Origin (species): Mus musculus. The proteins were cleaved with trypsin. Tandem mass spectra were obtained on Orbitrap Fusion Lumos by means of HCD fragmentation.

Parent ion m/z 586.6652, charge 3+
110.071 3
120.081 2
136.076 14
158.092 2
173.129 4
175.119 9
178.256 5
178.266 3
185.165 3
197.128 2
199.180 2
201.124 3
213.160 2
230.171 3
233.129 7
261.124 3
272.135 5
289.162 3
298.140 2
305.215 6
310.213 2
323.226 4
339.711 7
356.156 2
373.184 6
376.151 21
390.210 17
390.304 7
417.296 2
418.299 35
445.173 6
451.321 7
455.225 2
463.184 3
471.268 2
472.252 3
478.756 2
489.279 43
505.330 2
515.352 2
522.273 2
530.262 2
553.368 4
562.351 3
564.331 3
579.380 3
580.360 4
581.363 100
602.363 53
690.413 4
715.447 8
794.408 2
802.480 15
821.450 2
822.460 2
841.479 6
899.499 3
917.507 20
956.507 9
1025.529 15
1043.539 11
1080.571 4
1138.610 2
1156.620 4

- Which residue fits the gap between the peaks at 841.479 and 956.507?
  A residue mass of 115.027, that of aspartate (D), matches the observed gap of 115.028.

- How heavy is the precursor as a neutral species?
  Subtract 1.00728 from the m/z and multiply the result by 3: 1756.974 Da.

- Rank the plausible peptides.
  (+304.21)-IYPYDSLIVTNR
Chance of being right: 99%

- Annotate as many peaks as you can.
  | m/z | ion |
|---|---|
| 581.363 | b2+ |
| 602.363 | y5+ |
| 489.279 | y4+ |
| 418.299 | b1+ |
| 376.151 | PYD internal |
| 917.507 | y8+ |
| 390.210 | y3+ |
| 1025.529 | b6-H2O+ |
| 802.480 | y7+ |
| 136.076 | Y immonium |
| 1043.539 | b6+ |
| 956.507 | b5+ |
| 175.119 | y1+ |
| 715.447 | y6+ |
| 390.304 | a1+ |
| 233.129 | YP-CO internal |
| 305.215 | whole tag |
| 373.184 | y3-NH3+ |
| 841.479 | b4+ |
| 272.135 | y2-NH3+ |
| 1080.571 | y9+ |
| 553.368 | a2+ |
| 1156.620 | b7+ |
| 173.129 | SL-CO internal |
| 899.499 | y8-H2O+ |
| 472.252 | y4-NH3+ |
| 261.124 | YP internal |
| 289.162 | y2+ |
| 185.165 | IV-CO internal |
| 201.124 | SL internal |
| 463.184 | PYDS internal |
| 158.092 | y1-NH3+ |
| 213.160 | IV internal |
| 1138.610 | b7-H2O+ |
| 471.268 | y4-H2O+ |